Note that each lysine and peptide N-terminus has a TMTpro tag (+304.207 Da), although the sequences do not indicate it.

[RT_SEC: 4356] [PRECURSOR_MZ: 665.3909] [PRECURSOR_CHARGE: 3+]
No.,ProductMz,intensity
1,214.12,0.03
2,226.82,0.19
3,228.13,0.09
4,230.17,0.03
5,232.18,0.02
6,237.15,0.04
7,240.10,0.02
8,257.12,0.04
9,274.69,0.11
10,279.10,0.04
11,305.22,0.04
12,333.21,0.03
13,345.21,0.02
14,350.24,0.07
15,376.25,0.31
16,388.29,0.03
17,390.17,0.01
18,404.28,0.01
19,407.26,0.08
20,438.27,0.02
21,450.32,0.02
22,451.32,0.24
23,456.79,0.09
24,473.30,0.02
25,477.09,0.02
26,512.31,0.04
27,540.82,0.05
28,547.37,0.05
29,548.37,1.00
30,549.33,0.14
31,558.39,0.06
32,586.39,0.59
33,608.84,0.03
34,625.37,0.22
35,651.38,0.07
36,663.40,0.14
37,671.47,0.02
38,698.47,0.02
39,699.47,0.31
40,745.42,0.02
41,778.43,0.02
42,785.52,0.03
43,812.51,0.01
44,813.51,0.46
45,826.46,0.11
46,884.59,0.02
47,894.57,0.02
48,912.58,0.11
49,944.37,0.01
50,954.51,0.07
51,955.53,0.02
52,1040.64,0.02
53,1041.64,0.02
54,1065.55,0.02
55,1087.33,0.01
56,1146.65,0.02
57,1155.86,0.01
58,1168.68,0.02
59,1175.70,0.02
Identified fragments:
y1: 451.32
y2: 548.37
y2++: 274.69
y3: 663.40
y4: 826.46
y6: 954.51
b1: 376.25
b2: 473.30
b3: 586.39
b4: 699.47
b5: 813.51
b6: 912.58
b7: 1040.64
y7-NH3: 1065.55
b6-H2O: 894.57
a3: 558.39
a4: 671.47
a5: 785.52
a6: 884.59
internal NV: 214.12
internal LN: 228.13
internal QGA: 257.12
internal YD: 279.10
internal PLLN: 438.27
whole tag: 305.22
b7 M+1: 1041.64
Proposed peptide: APLLNVQGAYDPK
Assignment confidence: 99%
Formula: C79[13C]14H150N18[15N]4O25
Monoisotopic mass: 1993.1494 Da
Matched intensity: 73%
Protein: Rhs family protein (rhs, Q6MQX4)
Location: 248-260
Protein's organism: Bdellovibrio bacteriovorus
Observed mass: 1993.151 Da
Order taken from the database: G8-A9

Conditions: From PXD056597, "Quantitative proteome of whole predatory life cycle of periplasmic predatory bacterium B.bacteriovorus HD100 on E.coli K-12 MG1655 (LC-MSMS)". The sample derives from Bdellovibrio bacteriovorus HD100. Sample conditions: strain: HD100 and K-12 MG1655; material: cell pellet; genotype: wild type; medium: Ca/HEPES buffer. Enzyme: trypsin. Analysis was carried out on Orbitrap Fusion Lumos.